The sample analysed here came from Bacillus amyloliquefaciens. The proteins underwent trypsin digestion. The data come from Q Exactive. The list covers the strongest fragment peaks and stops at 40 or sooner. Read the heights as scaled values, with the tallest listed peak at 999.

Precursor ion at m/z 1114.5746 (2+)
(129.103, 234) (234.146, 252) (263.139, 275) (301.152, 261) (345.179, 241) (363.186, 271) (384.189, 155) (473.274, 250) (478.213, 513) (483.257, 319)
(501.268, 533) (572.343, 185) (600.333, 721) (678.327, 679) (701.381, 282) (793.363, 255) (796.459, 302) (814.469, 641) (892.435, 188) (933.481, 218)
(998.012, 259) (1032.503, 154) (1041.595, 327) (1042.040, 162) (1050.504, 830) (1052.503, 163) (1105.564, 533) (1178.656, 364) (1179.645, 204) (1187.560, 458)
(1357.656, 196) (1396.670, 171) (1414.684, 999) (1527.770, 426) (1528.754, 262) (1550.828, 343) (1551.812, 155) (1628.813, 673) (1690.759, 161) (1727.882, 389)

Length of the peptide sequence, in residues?
Length: 22 residues.

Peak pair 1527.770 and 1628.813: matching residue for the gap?
With a residue mass of 101.048, threonine (T) matches the gap of 101.043.

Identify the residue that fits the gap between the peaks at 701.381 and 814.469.
Between the peaks lies a gap of 113.088, matching leucine or isoleucine (L/I), for which the residue mass is 113.084.

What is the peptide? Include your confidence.
KGDTVVTIGGLHGTVDSIDESK (99%)

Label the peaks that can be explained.
mz,ion
1414.68,y14
1050.50,y10
600.33,b6
678.33,y6
1628.81,y16
814.47,b8
501.27,b5
1105.56,prec-H2O^2+
478.21,y4
1187.56,y11
1527.77,y15
1727.88,y17
1178.66,b12
1550.83,b16
1041.60,b11
483.26,b5-H2O
796.46,b8-H2O
701.38,b7
363.19,y3
301.15,b3
998.01,b20^2+
793.36,y7
234.15,y2
473.27,a5
345.18,y3-H2O
129.10,y1-H2O
933.48,b19^2+
1357.66,y13
892.44,y8
572.34,a6
1396.67,y14-H2O
384.19,b4-H2O
1032.50,y10-H2O

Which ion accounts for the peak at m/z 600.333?
Peak at m/z 600.333, assigned b6: the first 6 residues (KGDTVV), charge 1+.

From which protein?
Preprotein translocase subunit YajC (yajC, A0AAP4DHT5), residues 41 to 62.

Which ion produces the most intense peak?
Ion: y14. m/z: 1414.684. Corresponds to the last 14 residues (GGLHGTVDSIDESK), charge 1+.